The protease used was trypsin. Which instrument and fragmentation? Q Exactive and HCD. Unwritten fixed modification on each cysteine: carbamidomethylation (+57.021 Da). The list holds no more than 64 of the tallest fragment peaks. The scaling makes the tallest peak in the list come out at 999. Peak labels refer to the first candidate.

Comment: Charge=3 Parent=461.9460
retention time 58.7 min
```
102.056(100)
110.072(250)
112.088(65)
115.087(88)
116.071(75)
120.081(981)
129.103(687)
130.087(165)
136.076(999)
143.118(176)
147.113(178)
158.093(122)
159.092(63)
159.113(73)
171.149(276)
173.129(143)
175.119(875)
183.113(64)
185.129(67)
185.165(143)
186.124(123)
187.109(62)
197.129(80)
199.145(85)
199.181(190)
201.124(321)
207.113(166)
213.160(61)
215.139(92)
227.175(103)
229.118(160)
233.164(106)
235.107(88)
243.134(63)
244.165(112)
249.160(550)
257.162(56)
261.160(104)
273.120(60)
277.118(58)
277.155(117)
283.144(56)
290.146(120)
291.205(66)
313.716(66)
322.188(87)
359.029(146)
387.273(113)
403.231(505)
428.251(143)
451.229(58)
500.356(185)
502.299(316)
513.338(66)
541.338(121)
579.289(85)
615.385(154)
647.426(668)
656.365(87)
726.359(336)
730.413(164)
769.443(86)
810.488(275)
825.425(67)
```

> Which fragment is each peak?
{"102.056": "E immonium", "112.088": "R-NH3 immonium", "143.118": "a2", "158.093": "y1-NH3", "175.119": "y1", "273.120": "y2-NH3", "290.146": "y2", "403.231": "y3", "428.251": "b4", "502.299": "y4", "513.338": "a5", "541.338": "b5", "615.385": "y5", "730.413": "y6", "769.443": "b7"}

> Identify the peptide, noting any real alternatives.
IGKEIIDLVLDR [firm, 99%]

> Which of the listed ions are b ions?
b4, b5 and b7.

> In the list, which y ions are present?
y1, y2, y3, y4, y5 and y6.